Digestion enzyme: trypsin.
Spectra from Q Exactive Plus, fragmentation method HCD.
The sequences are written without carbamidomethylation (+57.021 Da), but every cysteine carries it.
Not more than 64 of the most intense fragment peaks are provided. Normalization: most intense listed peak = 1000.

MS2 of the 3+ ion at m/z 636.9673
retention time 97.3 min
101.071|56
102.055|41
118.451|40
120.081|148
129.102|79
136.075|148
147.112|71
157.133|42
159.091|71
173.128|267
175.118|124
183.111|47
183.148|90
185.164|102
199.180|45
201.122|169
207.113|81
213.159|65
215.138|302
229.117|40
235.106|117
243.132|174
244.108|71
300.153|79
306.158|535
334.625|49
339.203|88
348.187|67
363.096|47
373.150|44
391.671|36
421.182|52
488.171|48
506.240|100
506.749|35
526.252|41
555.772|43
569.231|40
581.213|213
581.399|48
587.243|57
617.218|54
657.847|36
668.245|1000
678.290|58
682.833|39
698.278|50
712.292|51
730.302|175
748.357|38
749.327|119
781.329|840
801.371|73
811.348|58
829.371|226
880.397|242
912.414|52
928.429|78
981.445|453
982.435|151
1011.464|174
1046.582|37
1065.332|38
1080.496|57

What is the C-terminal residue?
R, arginine.

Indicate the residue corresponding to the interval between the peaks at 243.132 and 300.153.
A residue mass of 57.021, that of glycine (G), matches the observed gap of 57.021.

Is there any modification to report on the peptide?
Modifications to report: none.

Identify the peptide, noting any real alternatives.
LEGWEDVVTVISCDMR
Probability correct: 0.99
Competing matches: nothing close

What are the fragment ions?
y1 at 175.118, y2 at 306.158, y3 at 421.182, y4 at 581.213, y5 at 668.245, y5++ at 334.625, y6 at 781.329, y7 at 880.397, y8 at 981.445, b2 at 243.132, b3 at 300.153, b6 at 730.302, b7 at 829.371, b8 at 928.429, b6-H2O at 712.292, b9-H2O at 1011.464, a2 at 215.138, a7 at 801.371, int. VT-CO at 173.128, int. VT-H2O at 183.111, int. VI-CO at 185.164, int. VT at 201.122, int. VI at 213.159, int. GW at 244.108, int. SCD at 363.096, int. EGW at 373.150, int. GWED at 488.171, imm(E) at 102.055, imm(W) at 159.091

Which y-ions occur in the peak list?
y1, y2, y3, y4, y5, y6, y7 and y8.